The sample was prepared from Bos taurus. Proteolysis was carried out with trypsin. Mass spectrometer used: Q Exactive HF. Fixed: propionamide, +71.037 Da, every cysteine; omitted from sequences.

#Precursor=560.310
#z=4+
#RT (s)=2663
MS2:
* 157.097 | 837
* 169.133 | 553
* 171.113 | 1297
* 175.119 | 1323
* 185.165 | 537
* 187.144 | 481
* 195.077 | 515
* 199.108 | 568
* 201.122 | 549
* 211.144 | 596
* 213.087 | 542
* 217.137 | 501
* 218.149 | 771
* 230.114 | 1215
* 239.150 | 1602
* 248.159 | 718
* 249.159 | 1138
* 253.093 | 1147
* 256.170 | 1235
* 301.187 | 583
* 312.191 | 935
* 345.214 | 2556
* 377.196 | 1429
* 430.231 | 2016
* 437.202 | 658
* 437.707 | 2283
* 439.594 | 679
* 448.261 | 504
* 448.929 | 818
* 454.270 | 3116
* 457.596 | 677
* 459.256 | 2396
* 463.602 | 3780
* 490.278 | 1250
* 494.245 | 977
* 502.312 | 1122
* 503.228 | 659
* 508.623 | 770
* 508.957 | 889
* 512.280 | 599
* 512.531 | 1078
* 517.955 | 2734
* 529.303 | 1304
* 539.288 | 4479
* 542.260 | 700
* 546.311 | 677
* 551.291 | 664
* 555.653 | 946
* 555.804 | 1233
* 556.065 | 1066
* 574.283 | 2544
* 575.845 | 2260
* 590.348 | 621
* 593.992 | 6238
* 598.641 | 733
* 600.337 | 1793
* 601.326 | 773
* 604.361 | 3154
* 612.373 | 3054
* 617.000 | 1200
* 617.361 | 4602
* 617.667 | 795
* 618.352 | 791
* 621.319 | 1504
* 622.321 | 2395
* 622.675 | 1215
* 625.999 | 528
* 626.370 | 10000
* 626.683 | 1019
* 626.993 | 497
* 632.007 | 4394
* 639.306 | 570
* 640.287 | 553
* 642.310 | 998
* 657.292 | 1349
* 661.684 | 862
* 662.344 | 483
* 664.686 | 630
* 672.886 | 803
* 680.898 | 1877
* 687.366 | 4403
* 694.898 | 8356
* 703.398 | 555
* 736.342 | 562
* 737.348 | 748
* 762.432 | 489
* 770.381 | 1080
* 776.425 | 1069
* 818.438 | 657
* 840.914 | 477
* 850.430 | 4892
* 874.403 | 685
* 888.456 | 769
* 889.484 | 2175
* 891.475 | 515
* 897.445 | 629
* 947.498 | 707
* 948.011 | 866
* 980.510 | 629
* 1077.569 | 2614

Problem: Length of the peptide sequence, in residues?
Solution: Residue count: 19.

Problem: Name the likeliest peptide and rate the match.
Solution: VRPNRPLGLFTHYIDNPTK
Conf.: near certain, 99%

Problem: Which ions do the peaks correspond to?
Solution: 248.159 [y2] | 345.214 [y3] | 459.256 [y4] | 574.283 [y5] | 687.366 [y6] | 850.430 [y7] | 494.245 [y8++] | 539.288 [y14+++] | 661.684 [y17+++] | 312.191 [b5++] | 502.312 [b9++] | 575.845 [b10++] | 626.370 [b11++] | 694.898 [b12++] | 463.602 [b12+++] | 776.425 [b13++] | 517.955 [b13+++] | 555.653 [b14+++] | 593.992 [b15+++] | 947.498 [b16++] | 632.007 [b16+++] | 239.150 [b2-NH3] | 703.398 [b6-NH3] | 617.361 [b11-H2O++] | 555.804 [precursor-H2O++++] | 171.113 [internal-LG] | 199.108 [internal-PT] | 211.144 [internal-PL]